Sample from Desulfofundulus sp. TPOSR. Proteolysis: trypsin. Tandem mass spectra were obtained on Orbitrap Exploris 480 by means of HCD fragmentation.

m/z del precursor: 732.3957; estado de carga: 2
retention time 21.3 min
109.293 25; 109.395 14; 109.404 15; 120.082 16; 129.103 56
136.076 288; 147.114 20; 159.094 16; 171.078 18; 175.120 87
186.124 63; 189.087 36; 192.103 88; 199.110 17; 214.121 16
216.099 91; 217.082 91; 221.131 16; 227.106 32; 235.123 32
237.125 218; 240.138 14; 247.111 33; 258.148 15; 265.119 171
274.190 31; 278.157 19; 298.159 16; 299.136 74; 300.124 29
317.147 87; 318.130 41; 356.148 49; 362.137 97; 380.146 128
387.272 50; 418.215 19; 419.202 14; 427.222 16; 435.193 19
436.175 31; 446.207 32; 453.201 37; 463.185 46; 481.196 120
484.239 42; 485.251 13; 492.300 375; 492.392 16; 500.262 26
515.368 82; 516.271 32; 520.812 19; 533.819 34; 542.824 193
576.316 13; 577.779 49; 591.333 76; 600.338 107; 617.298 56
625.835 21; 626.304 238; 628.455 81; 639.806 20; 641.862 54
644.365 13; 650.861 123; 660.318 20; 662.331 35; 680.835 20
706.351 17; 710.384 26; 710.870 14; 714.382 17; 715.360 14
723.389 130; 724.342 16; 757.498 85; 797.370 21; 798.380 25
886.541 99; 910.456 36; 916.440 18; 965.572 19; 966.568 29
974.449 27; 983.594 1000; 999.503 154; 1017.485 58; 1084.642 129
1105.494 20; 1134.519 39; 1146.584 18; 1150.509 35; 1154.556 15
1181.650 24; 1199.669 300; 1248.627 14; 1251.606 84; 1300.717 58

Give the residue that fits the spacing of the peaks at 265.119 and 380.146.
Here the gap is 115.027, a match for aspartate (D) with its residue mass of 115.027.

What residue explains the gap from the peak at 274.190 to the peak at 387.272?
The match is leucine or isoleucine (L/I): gap 113.082, residue mass 113.084.

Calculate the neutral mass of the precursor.
The m/z less the proton mass (1.00728), all multiplied by 2, is 1462.777 Da.

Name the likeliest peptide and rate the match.
YTDTPEEIKLVR (confident, 99%)

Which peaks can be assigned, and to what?
983.594 (y8); 492.300 (y8 2+); 1199.669 (y10); 136.076 (Imm-Y); 237.125 (a2); 542.824 (y9 2+); 265.119 (b2); 723.389 (parent-H2O 2+); 1084.642 (y9); 380.146 (b3); 650.861 (y11 2+); 481.196 (b4); 600.338 (y10 2+); 886.541 (y7); 362.137 (b3-H2O); 217.082 (int TD); 175.120 (y1); 757.498 (y6); 515.368 (y4); 628.455 (y5); 591.333 (y10-H2O 2+); 1300.717 (y11); 641.862 (y11-H2O 2+); 387.272 (y3); 356.148 (int PEE); 463.185 (b4-H2O); 318.130 (int TDT); 453.201 (a4); 189.087 (int TD-CO); 533.819 (y9-H2O 2+); 247.111 (b2-H2O); 227.106 (int PE); 274.190 (y2); 966.568 (y8-NH3); 1181.650 (y10-H2O); 199.110 (int TP)

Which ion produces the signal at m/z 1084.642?
m/z 1084.642: y9, the last 9 residues (TPEEIKLVR), charge 1+.

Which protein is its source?
Formate--tetrahydrofolate ligase (fhs, A0A1M6DXT7, Desulfofundulus thermosubterraneus), residues 411 to 422.

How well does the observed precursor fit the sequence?
The error is +6.9 ppm, given a calculated m/z of 732.3907.

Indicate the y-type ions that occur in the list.
y1, y2, y3, y4, y5, y6, y7, y8, y9, y10 and y11.